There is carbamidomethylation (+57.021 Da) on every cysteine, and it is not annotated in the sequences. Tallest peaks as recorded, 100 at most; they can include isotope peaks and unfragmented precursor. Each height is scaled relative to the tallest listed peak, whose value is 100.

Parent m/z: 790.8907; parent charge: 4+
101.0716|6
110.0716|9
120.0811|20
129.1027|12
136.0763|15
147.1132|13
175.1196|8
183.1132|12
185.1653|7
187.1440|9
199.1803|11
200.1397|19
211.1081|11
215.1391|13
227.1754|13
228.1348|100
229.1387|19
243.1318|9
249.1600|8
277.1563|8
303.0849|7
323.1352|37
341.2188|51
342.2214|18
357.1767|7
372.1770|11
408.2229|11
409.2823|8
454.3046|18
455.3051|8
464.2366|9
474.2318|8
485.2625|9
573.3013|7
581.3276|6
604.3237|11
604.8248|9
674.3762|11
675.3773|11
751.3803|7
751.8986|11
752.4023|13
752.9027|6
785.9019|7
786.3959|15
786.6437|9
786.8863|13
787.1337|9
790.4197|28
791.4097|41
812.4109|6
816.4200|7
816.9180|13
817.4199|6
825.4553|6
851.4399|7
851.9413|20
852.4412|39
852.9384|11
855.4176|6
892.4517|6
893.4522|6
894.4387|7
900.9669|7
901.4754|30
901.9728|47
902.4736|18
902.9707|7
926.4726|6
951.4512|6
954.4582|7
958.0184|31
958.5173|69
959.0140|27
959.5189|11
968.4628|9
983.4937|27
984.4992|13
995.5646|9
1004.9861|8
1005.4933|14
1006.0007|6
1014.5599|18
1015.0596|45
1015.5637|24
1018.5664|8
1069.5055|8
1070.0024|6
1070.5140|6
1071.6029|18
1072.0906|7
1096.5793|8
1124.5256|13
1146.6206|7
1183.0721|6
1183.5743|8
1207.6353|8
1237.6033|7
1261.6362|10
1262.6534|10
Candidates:
1. QPNLETINLEWDHPEHPN(deam)GIMIGYTLK (confidence 85%)
Modified residues: deamidation on N18; Chemical formula: C142H214N36O44S; Theoretical neutral mass: 3159.5335 Da; Precursor error: +0.1 ppm; Intensity explained: 18%; Bond coverage: 9 of 26; Source protein: Neurofascin (NFASC, O94856); Protein positions: 942-968; Taxon: Homo sapiens; Residues the ladder does not order: Q1-I7, N8-L9, W11-H13, P14-H16, P17-N18, G19-I20, M21-I22, G23-L26
Fragment matches:
323.14  b3-NH3
786.40  precursor-H2O(4+)
136.08  Y immonium
1005.49  b26(3+)
786.89  b13-H2O(2+)
147.11  y1
129.10  y1-H2O
604.32  y11(2+)
604.82  y11(2+) iso1
786.64  precursor-NH3(4+)
110.07  H immonium
995.56  y9
968.46  b16-H2O(2+)
1004.99  y17(2+)
1207.64  y11
1069.51  y18(2+)
1183.57  y20(2+) iso1
785.90  y14(2+)
101.07  a1
581.33  y5
893.45  b8-NH3
892.45  b8-H2O
1183.07  y20(2+)
825.46  y7
1070.00  y18(2+) iso1

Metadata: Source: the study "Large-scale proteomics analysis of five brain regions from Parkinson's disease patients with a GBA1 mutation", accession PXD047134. The sample comes from Homo sapiens. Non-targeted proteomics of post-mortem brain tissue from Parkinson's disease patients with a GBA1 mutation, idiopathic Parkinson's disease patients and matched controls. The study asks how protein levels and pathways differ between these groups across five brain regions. Sample conditions: material: brain tissue; clinical group: idiopathic Parkinson's disease. For digestion, trypsin was used. The measurements used Q Exactive HF as the mass spectrometer and HCD for fragmentation.